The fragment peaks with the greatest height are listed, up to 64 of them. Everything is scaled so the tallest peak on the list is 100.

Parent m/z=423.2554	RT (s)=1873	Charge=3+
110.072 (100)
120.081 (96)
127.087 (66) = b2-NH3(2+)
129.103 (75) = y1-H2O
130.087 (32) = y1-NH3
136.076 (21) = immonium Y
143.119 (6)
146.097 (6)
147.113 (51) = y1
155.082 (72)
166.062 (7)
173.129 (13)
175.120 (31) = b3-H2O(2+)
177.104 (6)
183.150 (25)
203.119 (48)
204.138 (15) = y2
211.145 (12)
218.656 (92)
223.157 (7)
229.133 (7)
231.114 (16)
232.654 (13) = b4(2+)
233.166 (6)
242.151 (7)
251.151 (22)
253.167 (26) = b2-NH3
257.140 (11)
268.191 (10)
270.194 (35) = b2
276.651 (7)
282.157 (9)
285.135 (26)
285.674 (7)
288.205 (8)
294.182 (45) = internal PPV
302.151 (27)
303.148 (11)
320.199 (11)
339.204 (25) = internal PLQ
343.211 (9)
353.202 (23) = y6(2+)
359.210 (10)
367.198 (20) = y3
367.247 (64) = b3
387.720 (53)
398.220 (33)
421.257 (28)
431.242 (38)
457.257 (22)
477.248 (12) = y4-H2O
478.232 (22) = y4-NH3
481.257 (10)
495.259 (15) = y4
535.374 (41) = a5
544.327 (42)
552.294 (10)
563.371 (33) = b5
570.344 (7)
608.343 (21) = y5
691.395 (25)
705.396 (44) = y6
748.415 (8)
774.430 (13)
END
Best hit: LRPPVPLQYGK
Estimated confidence: 0.99
Modified residues: none | Elemental formula: C60H98N16O14 | Calculated monoisotopic mass: 1266.7448 Da | Precursor error: -0.4 ppm | Matched intensity: 43% | Bond coverage: 9 of 10 | Precursor neutral mass: 1266.744 Da | Order not fixed by the main ion series: L1-R2

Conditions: The proteins had been digested by trypsin. Fragmentation type: HCD.